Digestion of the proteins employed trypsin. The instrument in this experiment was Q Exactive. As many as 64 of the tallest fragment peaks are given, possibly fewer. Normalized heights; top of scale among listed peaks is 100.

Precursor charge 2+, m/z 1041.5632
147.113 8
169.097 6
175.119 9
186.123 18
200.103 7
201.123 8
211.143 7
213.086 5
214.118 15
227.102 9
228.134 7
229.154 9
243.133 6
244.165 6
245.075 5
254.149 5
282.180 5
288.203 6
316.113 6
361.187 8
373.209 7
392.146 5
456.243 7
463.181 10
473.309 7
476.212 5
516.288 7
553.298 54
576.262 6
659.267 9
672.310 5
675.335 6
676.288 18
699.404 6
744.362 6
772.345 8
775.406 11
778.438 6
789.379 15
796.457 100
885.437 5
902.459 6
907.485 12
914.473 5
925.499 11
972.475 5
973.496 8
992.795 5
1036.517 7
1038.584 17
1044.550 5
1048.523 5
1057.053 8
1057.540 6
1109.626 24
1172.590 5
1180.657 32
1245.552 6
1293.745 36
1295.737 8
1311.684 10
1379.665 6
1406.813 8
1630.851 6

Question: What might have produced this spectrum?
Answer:
- NVFDEAILAALEPPETKPK: very high, 99%

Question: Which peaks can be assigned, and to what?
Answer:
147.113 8 y1
169.097 6 unassigned
175.119 9 unassigned
186.123 18 a2
200.103 7 unassigned
201.123 8 unassigned
211.143 7 unassigned
213.086 5 unassigned
214.118 15 b2
227.102 9 int(EP)
228.134 7 unassigned
229.154 9 unassigned
243.133 6 int(LE)
244.165 6 y2
245.075 5 int(DE)
254.149 5 unassigned
282.180 5 unassigned
288.203 6 unassigned
316.113 6 int(DEA)
361.187 8 b3
373.209 7 unassigned
392.146 5 int(FDE)
456.243 7 int(PETK)
463.181 10 int(FDEA)
473.309 7 y4
476.212 5 b4
516.288 7 unassigned
553.298 54 int(PPETK)
576.262 6 unassigned
659.267 9 b6-NH3
672.310 5 unassigned
675.335 6 unassigned
676.288 18 b6
699.404 6 y6
744.362 6 unassigned
772.345 8 b7-NH3
775.406 11 unassigned
778.438 6 y7-H2O
789.379 15 b7
796.457 100 y7
885.437 5 b8-NH3
902.459 6 b8
907.485 12 y8-H2O
914.473 5 unassigned
925.499 11 y8
972.475 5 unassigned
973.496 8 b9
992.795 5 unassigned
1036.517 7 unassigned
1038.584 17 y9
1044.550 5 b10
1048.523 5 unassigned
1057.053 8 unassigned
1057.540 6 unassigned
1109.626 24 y10
1172.590 5 unassigned
1180.657 32 y11
1245.552 6 unassigned
1293.745 36 y12
1295.737 8 unassigned
1311.684 10 unassigned
1379.665 6 unassigned
1406.813 8 y13
1630.851 6 unassigned

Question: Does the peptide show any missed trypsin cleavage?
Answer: Missed cleavages: none.

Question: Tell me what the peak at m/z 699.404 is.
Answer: The signal at m/z 699.404 corresponds to y6, namely the last 6 residues (PETKPK), charge 1+.

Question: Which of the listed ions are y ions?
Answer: y1, y2, y4, y6, y7, y8, y9, y10, y11, y12 and y13.

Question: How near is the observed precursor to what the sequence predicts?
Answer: The calculated m/z equals 1041.5595; accordingly, the error equals +3.5 ppm.